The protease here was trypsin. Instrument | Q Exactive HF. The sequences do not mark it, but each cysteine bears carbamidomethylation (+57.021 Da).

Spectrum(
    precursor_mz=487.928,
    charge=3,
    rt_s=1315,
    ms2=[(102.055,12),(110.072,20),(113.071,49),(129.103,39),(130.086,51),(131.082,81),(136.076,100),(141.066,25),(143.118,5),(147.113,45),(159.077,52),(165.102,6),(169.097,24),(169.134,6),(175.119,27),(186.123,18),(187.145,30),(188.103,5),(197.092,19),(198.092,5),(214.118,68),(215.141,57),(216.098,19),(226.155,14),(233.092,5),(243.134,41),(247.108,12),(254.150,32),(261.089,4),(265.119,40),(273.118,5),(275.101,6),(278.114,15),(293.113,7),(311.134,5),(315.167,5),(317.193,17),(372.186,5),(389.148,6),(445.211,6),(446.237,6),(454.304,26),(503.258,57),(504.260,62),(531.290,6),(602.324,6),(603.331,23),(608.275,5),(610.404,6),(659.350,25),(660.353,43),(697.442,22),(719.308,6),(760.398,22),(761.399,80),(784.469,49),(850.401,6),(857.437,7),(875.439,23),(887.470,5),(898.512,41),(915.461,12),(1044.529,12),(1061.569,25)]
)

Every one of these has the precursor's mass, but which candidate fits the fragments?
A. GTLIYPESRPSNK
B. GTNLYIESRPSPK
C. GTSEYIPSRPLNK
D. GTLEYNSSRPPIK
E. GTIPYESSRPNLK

D, i.e. GTLEYNSSRPPIK.

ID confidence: confident
Fragment matches:
102.055 Imm-E
129.103 y1-H2O
130.086 y1-NH3
131.082 a2
136.076 Imm-Y
141.066 b2-H2O
147.113 y1
159.077 b2
254.150 b3-H2O
454.304 y4
531.290 y9++
610.404 y5
697.442 y6
784.469 y7
898.512 y8
1061.569 y9